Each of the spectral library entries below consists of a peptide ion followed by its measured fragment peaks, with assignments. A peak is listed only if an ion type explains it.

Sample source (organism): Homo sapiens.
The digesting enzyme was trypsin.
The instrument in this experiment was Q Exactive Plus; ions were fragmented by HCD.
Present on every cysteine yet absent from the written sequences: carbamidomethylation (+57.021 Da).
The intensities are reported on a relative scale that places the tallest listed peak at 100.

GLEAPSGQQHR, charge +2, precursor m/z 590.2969
(102.055,10) <E immonium>; (110.071,14) <H immonium>; (143.118,55) <a(2)>; (171.113,56) <b(2)>; (173.092,5) <internal EA-CO>; (175.119,21) <y(1)>;
(185.092,4) <internal PS>; (201.087,5) <internal EA>; (300.155,26) <b(3)>; (312.178,5) <y(2)>; (405.204,47) <y(7)(2+)>; (440.723,10) <y(8)(2+)>;
(496.239,5) <y(9)-H2O(2+)>; (625.316,10) <y(5)>; (712.347,20) <y(6)>; (792.377,7) <y(7)-NH3>; (809.400,100) <y(7)>; (880.437,17) <y(8)>;
(1009.482,10) <y(9)>
Posterior probability: 99%

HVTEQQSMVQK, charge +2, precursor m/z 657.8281
(101.071,8) <Q immonium>; (104.053,8) <M immonium>; (110.071,69) <H immonium>; (129.102,38) <y(1)-H2O>; (130.086,15) <y(1)-NH3>; (147.113,25) <y(1)>;
(209.139,100) <a(2)>; (237.134,69) <b(2)>; (257.160,13) <y(2)-H2O>; (258.144,26) <y(2)-NH3>; (275.171,12) <y(2)>; (374.239,12) <y(3)>;
(396.684,9) <b(7)-H2O(2+)>; (505.279,7) <y(4)>; (592.312,10) <y(5)>; (595.284,7) <b(5)>; (723.345,6) <b(6)>; (792.361,12) <b(7)-H2O>;
(810.372,12) <b(7)>; (923.405,9) <b(8)-H2O>; (941.413,15) <b(8)>; (977.469,7) <y(8)>; (1040.483,10) <b(9)>; (1061.498,6) <y(9)-NH3>;
(1078.519,42) <y(9)>; (1177.590,9) <y(10)>
Posterior probability: 99%

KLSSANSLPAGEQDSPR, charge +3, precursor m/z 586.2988
(335.679,10) <b(7)-H2O(2+)>; (344.685,7) <b(7)(2+)>; (355.161,6) <internal PAGE>; (359.204,35) <y(3)>; (474.231,10) <y(4)>; (478.725,36) <y(9)(2+)>;
(487.289,7) <b(5)>; (601.329,13) <b(6)>; (602.286,18) <y(5)>; (670.351,23) <b(7)-H2O>; (688.362,39) <b(7)>; (731.331,8) <y(6)>;
(773.452,7) <a(8)>; (783.437,6) <b(8)-H2O>; (788.352,47) <y(7)>; (801.447,19) <b(8)>; (859.389,36) <y(8)>; (938.432,5) <y(9)-H2O>;
(939.415,6) <y(9)-NH3>; (956.442,100) <y(9)>
Posterior probability: 99%

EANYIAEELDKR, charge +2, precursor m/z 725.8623
(102.055,6) <a(1)>; (136.076,38) <Y immonium>; (173.092,7) <a(2)>; (175.119,23) <y(1)>; (183.076,14) <b(2)-H2O>; (201.087,11) <b(2)>;
(250.119,14) <internal NY-CO>; (278.113,8) <internal NY>; (297.119,38) <b(3)-H2O>; (303.213,60) <y(2)>; (315.129,33) <b(3)>; (391.196,5) <internal NYI>;
(418.244,5) <y(3)>; (450.198,15) <a(4)>; (460.182,12) <b(4)-H2O>; (478.193,16) <b(4)>; (531.324,7) <y(4)>; (660.366,15) <y(5)>;
(789.408,23) <y(6)>; (842.434,4) <y(7)-H2O>; (860.446,100) <y(7)>; (973.530,44) <y(8)>; (1136.594,13) <y(9)>; (1250.635,6) <y(10)>
Posterior probability: 99%